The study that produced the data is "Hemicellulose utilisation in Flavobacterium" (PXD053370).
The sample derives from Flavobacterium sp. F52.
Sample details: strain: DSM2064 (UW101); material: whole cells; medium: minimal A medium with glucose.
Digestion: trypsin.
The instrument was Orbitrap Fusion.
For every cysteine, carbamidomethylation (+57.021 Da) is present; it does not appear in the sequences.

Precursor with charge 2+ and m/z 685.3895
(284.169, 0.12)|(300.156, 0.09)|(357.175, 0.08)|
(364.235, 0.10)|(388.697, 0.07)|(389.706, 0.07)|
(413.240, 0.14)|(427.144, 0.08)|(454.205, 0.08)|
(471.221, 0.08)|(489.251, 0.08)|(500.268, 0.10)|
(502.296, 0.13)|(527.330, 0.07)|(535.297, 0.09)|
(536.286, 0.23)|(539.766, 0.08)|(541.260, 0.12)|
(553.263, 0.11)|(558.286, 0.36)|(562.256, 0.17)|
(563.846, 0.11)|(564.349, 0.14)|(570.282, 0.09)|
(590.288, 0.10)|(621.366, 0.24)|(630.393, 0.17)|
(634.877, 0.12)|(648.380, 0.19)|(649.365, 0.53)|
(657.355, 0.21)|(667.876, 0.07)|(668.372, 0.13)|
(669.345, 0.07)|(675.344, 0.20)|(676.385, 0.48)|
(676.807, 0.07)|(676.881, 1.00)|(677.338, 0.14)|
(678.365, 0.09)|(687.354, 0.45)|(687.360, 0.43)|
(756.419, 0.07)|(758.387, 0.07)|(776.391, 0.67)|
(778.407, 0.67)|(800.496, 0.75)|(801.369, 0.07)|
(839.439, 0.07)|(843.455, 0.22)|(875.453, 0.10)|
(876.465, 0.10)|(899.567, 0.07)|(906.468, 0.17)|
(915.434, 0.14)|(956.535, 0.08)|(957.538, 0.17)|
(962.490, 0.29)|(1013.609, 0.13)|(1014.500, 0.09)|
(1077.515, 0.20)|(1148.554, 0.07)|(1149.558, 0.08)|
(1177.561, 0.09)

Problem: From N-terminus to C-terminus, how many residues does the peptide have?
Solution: Length: 12 residues.

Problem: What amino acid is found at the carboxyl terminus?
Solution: Arginine (R)

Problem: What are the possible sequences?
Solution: {"QDLNVGIKDVIR": "very strong, 99%"}

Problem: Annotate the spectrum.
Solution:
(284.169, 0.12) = ?|(300.156, 0.09) = ?|(357.175, 0.08) = b3|
(364.235, 0.10) = ?|(388.697, 0.07) = ?|(389.706, 0.07) = ?|
(413.240, 0.14) = ?|(427.144, 0.08) = ?|(454.205, 0.08) = ?|
(471.221, 0.08) = b4|(489.251, 0.08) = ?|(500.268, 0.10) = ?|
(502.296, 0.13) = y4|(527.330, 0.07) = ?|(535.297, 0.09) = ?|
(536.286, 0.23) = ?|(539.766, 0.08) = ?|(541.260, 0.12) = ?|
(553.263, 0.11) = b5-NH3|(558.286, 0.36) = ?|(562.256, 0.17) = ?|
(563.846, 0.11) = y10++|(564.349, 0.14) = y10++ isotope|(570.282, 0.09) = b5|
(590.288, 0.10) = ?|(621.366, 0.24) = y11++|(630.393, 0.17) = y5|
(634.877, 0.12) = ?|(648.380, 0.19) = ?|(649.365, 0.53) = ?|
(657.355, 0.21) = ?|(667.876, 0.07) = ?|(668.372, 0.13) = ?|
(669.345, 0.07) = ?|(675.344, 0.20) = ?|(676.385, 0.48) = precursor-H2O++|
(676.807, 0.07) = ?|(676.881, 1.00) = precursor-NH3++|(677.338, 0.14) = ?|
(678.365, 0.09) = ?|(687.354, 0.45) = ?|(687.360, 0.43) = ?|
(756.419, 0.07) = ?|(758.387, 0.07) = ?|(776.391, 0.67) = ?|
(778.407, 0.67) = ?|(800.496, 0.75) = y7|(801.369, 0.07) = ?|
(839.439, 0.07) = ?|(843.455, 0.22) = ?|(875.453, 0.10) = ?|
(876.465, 0.10) = ?|(899.567, 0.07) = y8|(906.468, 0.17) = ?|
(915.434, 0.14) = ?|(956.535, 0.08) = ?|(957.538, 0.17) = ?|
(962.490, 0.29) = ?|(1013.609, 0.13) = y9|(1014.500, 0.09) = ?|
(1077.515, 0.20) = ?|(1148.554, 0.07) = ?|(1149.558, 0.08) = ?|
(1177.561, 0.09) = ?

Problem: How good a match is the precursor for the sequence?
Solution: Referenced to the computed m/z of 685.3935, the error is -5.9 ppm.

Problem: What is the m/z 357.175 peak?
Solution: m/z 357.175 = b3; the first 3 residues (QDL), charge 1+.

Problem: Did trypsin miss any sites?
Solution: Yes, 1: after K8.

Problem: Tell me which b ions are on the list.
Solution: b3, b4 and b5.